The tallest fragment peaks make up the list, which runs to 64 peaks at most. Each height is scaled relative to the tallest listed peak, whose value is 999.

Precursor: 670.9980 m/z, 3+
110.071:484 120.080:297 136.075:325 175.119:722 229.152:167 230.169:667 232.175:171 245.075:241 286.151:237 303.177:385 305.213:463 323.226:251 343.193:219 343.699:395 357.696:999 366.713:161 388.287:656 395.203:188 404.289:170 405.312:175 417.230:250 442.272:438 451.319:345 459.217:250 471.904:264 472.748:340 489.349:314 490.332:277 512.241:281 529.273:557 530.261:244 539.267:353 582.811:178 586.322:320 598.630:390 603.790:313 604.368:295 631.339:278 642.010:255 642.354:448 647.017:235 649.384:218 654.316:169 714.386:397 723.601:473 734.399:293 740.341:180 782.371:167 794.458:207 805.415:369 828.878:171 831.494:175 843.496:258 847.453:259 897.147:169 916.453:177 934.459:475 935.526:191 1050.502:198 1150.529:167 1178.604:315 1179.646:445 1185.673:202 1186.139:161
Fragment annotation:
mz,ion
175.119,y1
303.177,y2
529.273,y4
642.354,y5
805.415,y6
934.459,y7
1150.529,y9
442.272,b1
586.322,b3
714.386,b4
357.696,b4^2
539.267,b7^2
603.790,b8^2
286.151,y2-NH3
512.241,y4-NH3
916.453,y7-H2O
459.217,y7-NH3^2
472.748,b6-H2O^2
530.261,b7-H2O^2
245.075,internal DE
110.071,imm(H)
120.080,imm(F)
136.075,imm(Y)
305.213,tag ion
Top candidate: [+304.2071]-HSGQFTDEYLPEQR (99%)
Modified residues: a TMTpro tag on the N-terminus; Molecular formula: C82[13C]7H132N22[15N]2O29; Precursor error: -2.3 ppm; Matched intensity: 47%; Bond coverage: 10 of 13; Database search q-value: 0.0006; Protein: Nidogen-2 (NID2, Q14112); Residues: 1344-1357; Taxon: Homo sapiens; Order not fixed by the main ion series: S2-G3, T6-D7, P11-E12

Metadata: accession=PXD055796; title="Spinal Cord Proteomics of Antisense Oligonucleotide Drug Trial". The sample is from Homo sapiens. Recorded for this sample: run type: fraction series; material: spinal cord tissue; extract: high-pH reversed-phase peptide fraction; fraction: 55. Digestion protease: trypsin. The instrument was Orbitrap Astral, and the fragmentation method was HCD.